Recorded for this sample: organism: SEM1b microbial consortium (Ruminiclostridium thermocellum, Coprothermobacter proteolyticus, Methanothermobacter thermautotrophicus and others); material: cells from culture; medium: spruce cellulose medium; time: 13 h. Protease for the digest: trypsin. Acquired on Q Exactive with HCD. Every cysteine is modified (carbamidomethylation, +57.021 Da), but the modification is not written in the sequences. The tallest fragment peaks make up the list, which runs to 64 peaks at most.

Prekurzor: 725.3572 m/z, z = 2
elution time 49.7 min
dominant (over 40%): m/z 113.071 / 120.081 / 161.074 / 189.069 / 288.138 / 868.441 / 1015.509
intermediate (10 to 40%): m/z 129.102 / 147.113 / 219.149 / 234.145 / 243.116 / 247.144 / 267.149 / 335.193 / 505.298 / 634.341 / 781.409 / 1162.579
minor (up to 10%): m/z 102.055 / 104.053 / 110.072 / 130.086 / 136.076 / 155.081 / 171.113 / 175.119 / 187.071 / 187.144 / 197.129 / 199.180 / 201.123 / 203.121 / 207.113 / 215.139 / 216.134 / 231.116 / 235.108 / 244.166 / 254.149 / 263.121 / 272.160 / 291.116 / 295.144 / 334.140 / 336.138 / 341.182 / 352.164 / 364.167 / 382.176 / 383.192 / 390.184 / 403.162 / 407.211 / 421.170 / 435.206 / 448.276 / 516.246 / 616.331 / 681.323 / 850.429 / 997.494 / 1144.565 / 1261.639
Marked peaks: 102.055 immonium E, 104.053 immonium M, 120.081 immonium F, 129.102 y1-H2O, 130.086 y1-NH3, 147.113 y1, 161.074 a2, 171.113 internal-GL, 187.071 internal-EG, 187.144 internal-LT-CO, 189.069 b2, 197.129 internal-LT-H2O, 203.121 internal-MV-CO, 207.113 internal-FS-CO, 215.139 internal-LT, 216.134 y2-H2O, 219.149 internal-VF-CO, 231.116 internal-MV, 234.145 y2, 235.108 internal-FS, 247.144 internal-VF, 254.149 internal-GLT-H2O, 267.149 internal-FF-CO, 272.160 internal-GLT, 288.138 b3, 295.144 internal-FF, 334.140 internal-FEG, 335.193 y3, 364.167 internal-FFS-H2O, 382.176 internal-FFS, 407.211 a4, 421.170 internal-SFEG, 435.206 b4, 448.276 y4, 505.298 y5, 616.331 y6-H2O, 634.341 y6, 781.409 y7, 850.429 y8-H2O, 868.441 y8, 997.494 y9-H2O, 1015.509 y9, 1144.565 y10-H2O, 1162.579 y10, 1261.639 y11
Putative peptide: GMVFFSFEGLTSK
Probability correct: 0.99
Modified residues: none
Molecular formula: C68H100N14O19S
Share of listed intensity explained: 83%
Cleavages seen: 11 of 12
Observed mass: 1448.700 Da
Order taken from the database: G1-M2